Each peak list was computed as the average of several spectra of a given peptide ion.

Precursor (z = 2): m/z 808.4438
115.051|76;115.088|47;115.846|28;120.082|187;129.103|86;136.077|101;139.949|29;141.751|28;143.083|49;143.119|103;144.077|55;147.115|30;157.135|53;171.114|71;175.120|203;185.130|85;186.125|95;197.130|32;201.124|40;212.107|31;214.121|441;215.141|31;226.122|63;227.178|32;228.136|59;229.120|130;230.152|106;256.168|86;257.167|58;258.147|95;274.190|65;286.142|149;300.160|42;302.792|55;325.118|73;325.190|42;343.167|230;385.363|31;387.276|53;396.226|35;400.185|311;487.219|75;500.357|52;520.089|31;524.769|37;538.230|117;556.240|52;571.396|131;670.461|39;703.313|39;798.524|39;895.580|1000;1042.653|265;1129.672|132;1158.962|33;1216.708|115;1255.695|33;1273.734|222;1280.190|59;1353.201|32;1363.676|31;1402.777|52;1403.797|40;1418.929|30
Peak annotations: y1 +R = 175.120; y2 +V = 274.190; y3 +L = 387.276; y4 +L = 500.357; y5 +A = 571.396; y6 +V = 670.461; y7 +Q = 798.524; y8 +P = 895.580; y9 +F = 1042.653; y10 +S = 1129.672; y11 +S = 1216.708; y12 +G = 1273.734; y13 +E = 1402.777; b1 +(carb)-A = 115.051; b2 +V = 214.121; b3 +E = 343.167; b4 +G = 400.185; b5 +S = 487.219; y2-NH3 = 257.167; b6-H2O = 556.240; b7-H2O = 703.313; a2 = 186.125; internal VA-CO = 143.119; internal AL-CO = 157.135; internal VA = 171.114; internal AL = 185.130; internal VE-CO = 201.124; internal PQ = 226.122; internal LL = 227.178; internal QV = 228.136; internal VE = 229.120; internal VEG = 286.142; internal PQV = 325.190; internal PQVA = 396.226; immonium F = 120.082; y13 M+1 = 1403.797
Call: (carb)-AVEGSSFPQVALLVR (confidence 99%)
Molecular formula: C72H118N20O22
Explained intensity: 77%
From protein: Proline--tRNA ligase (proS, P16659)
Organism: Escherichia coli
Residues the ladder does not order: none

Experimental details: The sample material stems from Escherichia coli. Fragmentation = HCD.